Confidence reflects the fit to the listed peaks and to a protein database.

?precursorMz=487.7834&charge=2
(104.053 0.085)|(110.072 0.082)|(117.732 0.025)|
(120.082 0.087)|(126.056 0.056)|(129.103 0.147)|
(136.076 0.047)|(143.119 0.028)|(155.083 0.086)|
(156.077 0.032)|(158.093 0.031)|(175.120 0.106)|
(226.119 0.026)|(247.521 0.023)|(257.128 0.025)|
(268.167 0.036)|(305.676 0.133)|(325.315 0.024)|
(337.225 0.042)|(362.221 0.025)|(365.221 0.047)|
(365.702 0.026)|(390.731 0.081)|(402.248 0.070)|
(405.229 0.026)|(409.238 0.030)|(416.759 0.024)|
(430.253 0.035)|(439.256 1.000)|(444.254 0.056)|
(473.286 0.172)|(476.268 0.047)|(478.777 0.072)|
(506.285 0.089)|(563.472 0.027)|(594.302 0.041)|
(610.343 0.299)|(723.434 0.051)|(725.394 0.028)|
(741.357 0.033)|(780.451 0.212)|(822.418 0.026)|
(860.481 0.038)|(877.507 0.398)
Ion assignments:
110.072: Imm-H
155.083: int(PG)
158.093: y1-NH3
175.120: y1
268.167: int(PGI)
305.676: y6++
337.225: a4
362.221: y7++
365.221: b4
390.731: y8++
402.248: y4
405.229: int(PGIH)
439.256: y9++
473.286: y5
476.268: int(PGIHA)
478.777: parent-H2O++
610.343: y6
723.434: y7
780.451: y8
860.481: y9-NH3
877.507: y9
What it could be:
- PPGIHAGGLR (99%)
Elemental formula: C43H71N15O11
Monoisotopic mass: 973.5457 Da
Precursor error: +6.7 ppm
Explained intensity: 75%
Backbone bonds with an ion: 7 of 9
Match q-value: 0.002
Observed mass: 973.552 Da
Peptide ends: one end was not made by the enzyme

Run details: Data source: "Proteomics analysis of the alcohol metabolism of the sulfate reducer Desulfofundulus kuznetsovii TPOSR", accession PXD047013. Organism: Desulfofundulus sp. TPOSR. Conditions of this sample: strain: TPOSR (DSM 110707); genome: GCF_011393055.1; material: cells; treatment: methanol (20 mM) as electron donor; time: mid-exponential phase. The protease here was trypsin. Spectra were acquired by HCD fragmentation; the instrument was Orbitrap Exploris 480.